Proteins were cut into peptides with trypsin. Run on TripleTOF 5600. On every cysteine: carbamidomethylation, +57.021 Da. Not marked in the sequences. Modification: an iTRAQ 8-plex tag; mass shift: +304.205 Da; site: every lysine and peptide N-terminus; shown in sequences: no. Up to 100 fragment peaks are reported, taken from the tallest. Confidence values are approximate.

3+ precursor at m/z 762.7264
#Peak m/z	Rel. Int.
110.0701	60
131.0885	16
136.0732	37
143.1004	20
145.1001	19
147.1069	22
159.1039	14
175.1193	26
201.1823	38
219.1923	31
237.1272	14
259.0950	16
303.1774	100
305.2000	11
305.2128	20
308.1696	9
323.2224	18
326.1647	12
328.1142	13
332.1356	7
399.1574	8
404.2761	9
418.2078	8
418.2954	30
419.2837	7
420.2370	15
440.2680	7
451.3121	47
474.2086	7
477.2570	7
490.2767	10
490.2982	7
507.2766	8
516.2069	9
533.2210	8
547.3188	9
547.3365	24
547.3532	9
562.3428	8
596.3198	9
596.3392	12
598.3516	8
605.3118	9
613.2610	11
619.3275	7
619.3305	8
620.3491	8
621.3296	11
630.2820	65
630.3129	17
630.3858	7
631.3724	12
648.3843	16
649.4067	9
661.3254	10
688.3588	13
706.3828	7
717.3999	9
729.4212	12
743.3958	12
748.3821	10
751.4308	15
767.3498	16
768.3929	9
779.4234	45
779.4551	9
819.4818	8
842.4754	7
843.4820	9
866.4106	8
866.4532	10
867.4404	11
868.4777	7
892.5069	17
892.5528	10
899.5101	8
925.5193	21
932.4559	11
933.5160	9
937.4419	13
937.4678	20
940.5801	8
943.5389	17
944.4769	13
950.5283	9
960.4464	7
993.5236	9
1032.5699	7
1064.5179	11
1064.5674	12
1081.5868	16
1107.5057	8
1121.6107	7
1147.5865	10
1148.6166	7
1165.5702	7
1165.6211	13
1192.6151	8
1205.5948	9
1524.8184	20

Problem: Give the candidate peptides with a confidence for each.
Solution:
1) IETMLGDTAIAVHPDDQR (99%)

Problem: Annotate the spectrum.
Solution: y1 +R 175.1193; y2 +Q 303.1774; y3 +D 418.2078; y4 +D 533.2210; y5 +P 630.2820; y6 +H 767.3498; y7 +V 866.4106; y8 +A 937.4419; b1 +I 418.2954; b2 +E 547.3365; b3 +T 648.3843; b4 +M 779.4234; b5 +L 892.5069; b7 +GD 1064.5674; b8 +T 1165.6211; y4-17 516.2069; y5-17 613.2610; y11-17 1205.5948; b3-18 630.3858; b8-18 1147.5865; b14-18^2 868.4777; a4 751.4308; internal AVH 308.1696; internal PDD 328.1142; Imm-H 110.0701; intact tag 305.2128

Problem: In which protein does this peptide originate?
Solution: Valine--tRNA ligase, mitochondrial (Ahy_A10g047195, A0A445B1V1), residues 322 to 339; number of other genes with the same peptide: 1.

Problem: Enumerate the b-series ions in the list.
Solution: b1, b2, b3, b4, b5, b7 and b8.

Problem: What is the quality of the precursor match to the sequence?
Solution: Calculated m/z: 762.7282; error: -2.4 ppm.